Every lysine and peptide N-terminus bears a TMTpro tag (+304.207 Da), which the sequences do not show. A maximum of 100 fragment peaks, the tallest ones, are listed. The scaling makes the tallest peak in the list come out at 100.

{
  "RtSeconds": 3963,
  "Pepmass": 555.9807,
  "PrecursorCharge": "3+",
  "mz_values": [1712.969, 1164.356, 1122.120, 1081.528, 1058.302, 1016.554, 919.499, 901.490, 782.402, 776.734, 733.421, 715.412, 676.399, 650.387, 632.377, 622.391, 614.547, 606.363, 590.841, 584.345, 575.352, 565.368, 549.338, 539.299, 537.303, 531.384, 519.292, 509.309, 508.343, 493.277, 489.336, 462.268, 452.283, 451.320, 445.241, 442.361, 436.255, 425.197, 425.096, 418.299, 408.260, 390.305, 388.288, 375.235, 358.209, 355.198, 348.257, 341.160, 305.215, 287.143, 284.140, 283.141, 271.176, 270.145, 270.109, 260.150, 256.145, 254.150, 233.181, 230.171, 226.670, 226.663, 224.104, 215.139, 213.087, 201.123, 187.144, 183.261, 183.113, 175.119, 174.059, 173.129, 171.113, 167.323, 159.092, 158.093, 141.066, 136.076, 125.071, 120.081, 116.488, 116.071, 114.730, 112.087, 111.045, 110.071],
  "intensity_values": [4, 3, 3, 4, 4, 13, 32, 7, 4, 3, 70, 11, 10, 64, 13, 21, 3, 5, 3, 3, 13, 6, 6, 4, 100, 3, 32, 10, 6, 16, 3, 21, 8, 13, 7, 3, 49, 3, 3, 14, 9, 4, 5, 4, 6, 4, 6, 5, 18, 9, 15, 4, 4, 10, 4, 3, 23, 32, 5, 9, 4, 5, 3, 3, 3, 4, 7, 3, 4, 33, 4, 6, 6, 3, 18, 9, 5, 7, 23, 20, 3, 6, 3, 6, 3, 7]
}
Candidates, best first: {"MTLPWGTLSSLR": "firm"}
Monoisotopic mass: 1664.9245 Da
Error: -2.5 ppm
Observed mass: 1664.920 Da
Residues whose order the peaks leave open: S10-L11
Marked peaks: 175.12 y1, 375.24 y3, 462.27 y4, 575.35 y5, 676.40 y6, 733.42 y7, 919.50 y8, 1016.55 y9, 436.26 b1, 537.30 b2, 650.39 b3, 158.09 y1-NH3, 271.18 y2-NH3, 358.21 y3-NH3, 445.24 y4-NH3, 715.41 y7-H2O, 901.49 y8-H2O, 519.29 b2-H2O, 632.38 b3-H2O, 408.26 a1, 509.31 a2, 622.39 a3, 173.13 int. LS-CO, 183.11 int. LS-H2O, 187.14 int. TL-CO, 201.12 int. LS, 215.14 int. TL, 256.15 int. PW-CO, 284.14 int. PW, 341.16 int. PWG, 112.09 immonium R-NH3, 159.09 immonium W, 305.22 tag ion

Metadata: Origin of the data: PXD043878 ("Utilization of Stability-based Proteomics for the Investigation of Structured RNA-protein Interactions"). In terms of species, the sample is from Homo sapiens. Peptides were generated by digestion with trypsin. The mass spectrometer used was Orbitrap Exploris 480, with HCD as the fragmentation method.